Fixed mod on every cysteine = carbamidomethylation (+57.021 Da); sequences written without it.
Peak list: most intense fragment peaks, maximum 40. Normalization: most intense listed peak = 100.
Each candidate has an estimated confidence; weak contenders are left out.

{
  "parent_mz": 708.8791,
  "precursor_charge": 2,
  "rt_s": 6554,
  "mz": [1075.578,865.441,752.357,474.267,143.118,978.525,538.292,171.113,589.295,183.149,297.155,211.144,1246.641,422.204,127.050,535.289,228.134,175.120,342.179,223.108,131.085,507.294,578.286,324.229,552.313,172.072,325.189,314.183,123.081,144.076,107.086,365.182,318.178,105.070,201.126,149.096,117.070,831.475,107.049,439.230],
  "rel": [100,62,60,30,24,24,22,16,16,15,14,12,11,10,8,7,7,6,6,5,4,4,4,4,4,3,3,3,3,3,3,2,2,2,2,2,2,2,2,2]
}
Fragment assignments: {"175.120": "y1", "318.178": "y2", "474.267": "y4", "589.295": "y5", "752.357": "y6", "865.441": "y7", "978.525": "y8", "1075.578": "y9", "538.292": "y9++", "1246.641": "y11", "171.113": "b2", "228.134": "b3", "342.179": "b4", "439.230": "b5", "552.313": "b6", "422.204": "b5-NH3", "535.289": "b6-NH3", "143.118": "a2", "314.183": "a4", "144.076": "int GN-CO", "172.072": "int GN", "183.149": "int PL-CO", "211.144": "int PL", "324.229": "int PLL", "325.189": "int NPL"}
Call: GLGNPLLYDGVE(me)R
Est. probability: 0.90
Mods: methylation on E12 | Monoisotopic mass: 1415.7409 Da | Bond coverage: 10 of 12 | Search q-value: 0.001 | Protein match: Cytochrome b-c1 complex subunit 2, mitochondrial (QCR2, P07257) | Protein's organism: Saccharomyces cerevisiae | Order not shown by the fragments: G1-L2, G10-V11

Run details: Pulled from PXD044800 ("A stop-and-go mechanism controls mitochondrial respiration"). Sample origin: Saccharomyces cerevisiae. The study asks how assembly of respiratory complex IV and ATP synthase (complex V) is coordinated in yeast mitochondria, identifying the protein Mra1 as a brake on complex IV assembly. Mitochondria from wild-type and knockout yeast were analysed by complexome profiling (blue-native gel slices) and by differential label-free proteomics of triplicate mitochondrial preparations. Sample conditions: material: mitochondria. Peptides were generated by digestion with trypsin. The mass spectrometer used for acquisition was Orbitrap Exploris 480.